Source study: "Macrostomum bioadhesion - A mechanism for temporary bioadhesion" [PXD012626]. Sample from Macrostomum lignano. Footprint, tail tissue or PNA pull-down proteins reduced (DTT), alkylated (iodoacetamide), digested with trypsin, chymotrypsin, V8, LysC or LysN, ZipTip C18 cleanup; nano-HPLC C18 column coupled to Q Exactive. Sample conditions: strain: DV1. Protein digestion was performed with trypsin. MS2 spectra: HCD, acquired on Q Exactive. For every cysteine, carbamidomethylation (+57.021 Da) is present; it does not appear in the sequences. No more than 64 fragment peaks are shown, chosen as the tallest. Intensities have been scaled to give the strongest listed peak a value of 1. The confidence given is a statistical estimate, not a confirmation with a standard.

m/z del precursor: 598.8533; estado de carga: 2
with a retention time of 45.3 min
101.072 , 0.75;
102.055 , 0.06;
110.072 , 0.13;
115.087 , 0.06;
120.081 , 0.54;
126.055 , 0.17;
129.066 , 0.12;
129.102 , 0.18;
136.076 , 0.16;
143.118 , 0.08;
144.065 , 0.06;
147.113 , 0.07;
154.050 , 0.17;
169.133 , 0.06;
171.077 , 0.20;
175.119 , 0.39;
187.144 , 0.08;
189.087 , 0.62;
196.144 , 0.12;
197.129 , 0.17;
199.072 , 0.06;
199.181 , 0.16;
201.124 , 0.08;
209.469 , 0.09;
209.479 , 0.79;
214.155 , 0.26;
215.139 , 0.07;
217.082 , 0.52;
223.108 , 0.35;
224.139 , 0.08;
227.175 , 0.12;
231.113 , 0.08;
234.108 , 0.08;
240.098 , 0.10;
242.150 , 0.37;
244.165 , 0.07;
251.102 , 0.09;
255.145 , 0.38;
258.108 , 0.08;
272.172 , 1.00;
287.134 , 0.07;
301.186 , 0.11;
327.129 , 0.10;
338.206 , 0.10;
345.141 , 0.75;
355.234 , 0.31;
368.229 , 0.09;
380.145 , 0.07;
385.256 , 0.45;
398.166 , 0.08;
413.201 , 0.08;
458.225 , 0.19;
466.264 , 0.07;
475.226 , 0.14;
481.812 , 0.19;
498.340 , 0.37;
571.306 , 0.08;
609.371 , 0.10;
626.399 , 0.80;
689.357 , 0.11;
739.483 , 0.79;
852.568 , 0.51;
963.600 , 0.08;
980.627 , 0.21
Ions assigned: 175.119 = y1 +R; 272.172 = y2 +P; 385.256 = y3 +L; 498.340 = y4 +I; 626.399 = y5 +Q; 739.483 = y6 +L; 852.568 = y7 +L; 980.627 = y8 +Q; 217.082 = b2 +SE; 345.141 = b3 +Q; 458.225 = b4 +L; 571.306 = b5 +L; 255.145 = y2-NH3; 368.229 = y3-NH3; 609.371 = y5-NH3; 963.600 = y8-NH3; 199.072 = b2-H2O; 327.129 = b3-H2O; 189.087 = a2; 199.181 = LL-CO internal; 214.155 = QL-CO internal; 227.175 = LL internal; 240.098 = EQ-H2O internal; 242.150 = QL internal; 258.108 = EQ internal; 355.234 = QLL internal; 101.072 = Imm-Q; 102.055 = Imm-E
Assignment: SEQLLQILPR, probability 0.99
PTMs: none
Chemical formula: C53H93N15O16
Precursor mass error: -0.4 ppm
Intensity explained: 65%
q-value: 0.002
Cleavage: one end was not made by the enzyme